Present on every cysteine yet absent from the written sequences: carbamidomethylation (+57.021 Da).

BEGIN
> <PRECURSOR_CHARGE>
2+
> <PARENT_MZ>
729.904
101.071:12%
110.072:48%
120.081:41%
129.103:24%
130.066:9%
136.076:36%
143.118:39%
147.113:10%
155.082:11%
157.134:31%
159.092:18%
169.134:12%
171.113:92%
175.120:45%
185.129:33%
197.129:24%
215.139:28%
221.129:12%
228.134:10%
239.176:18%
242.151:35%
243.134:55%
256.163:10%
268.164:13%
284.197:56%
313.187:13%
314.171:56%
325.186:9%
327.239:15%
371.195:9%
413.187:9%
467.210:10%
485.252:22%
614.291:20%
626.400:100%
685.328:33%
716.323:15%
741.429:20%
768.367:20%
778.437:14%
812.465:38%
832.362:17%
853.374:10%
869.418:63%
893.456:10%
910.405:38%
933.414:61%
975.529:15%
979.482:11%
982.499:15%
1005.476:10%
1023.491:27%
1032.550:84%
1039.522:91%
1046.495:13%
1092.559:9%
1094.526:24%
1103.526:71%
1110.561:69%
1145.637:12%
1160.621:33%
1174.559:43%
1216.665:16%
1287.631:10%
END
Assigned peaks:
626.40 → y6
1032.55 → y10
314.17 → b3
243.13 → b2
175.12 → y1
812.47 → y8
136.08 → Imm-Y
242.15 → internal ALG
215.14 → a2
741.43 → y7
1216.67 → y12
975.53 → y9
268.16 → internal PVA
1145.64 → y11
371.20 → internal EALG
What it could be: {"LEALGYADPVAALR": "almost certain, 99%"}
Modifications: none | Elemental formula: C66H107N17O20 | Bonds covered: 8 of 13 | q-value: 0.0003 | Protein: Bifunctional glutamine synthetase adenylyltransferase/adenylyl-removing enzyme (glnE, A0ABY3Z863) | Protein's organism: Streptomyces rimosus | Observed mass: 1457.793 Da

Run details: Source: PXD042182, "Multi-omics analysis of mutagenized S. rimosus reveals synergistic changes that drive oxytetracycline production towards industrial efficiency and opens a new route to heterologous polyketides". The sample originates from Streptomyces rimosus subsp. rimosus. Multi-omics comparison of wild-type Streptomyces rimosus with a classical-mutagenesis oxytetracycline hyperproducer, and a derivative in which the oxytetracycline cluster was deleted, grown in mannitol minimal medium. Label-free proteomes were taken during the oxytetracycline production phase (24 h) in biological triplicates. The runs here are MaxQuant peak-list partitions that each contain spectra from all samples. The sample: material: cells. Digest: trypsin. The mass spectrometer was Q Exactive HF. These are deconvoluted peaks, so an ion of higher charge, the precursor included, can appear at its 1+ m/z.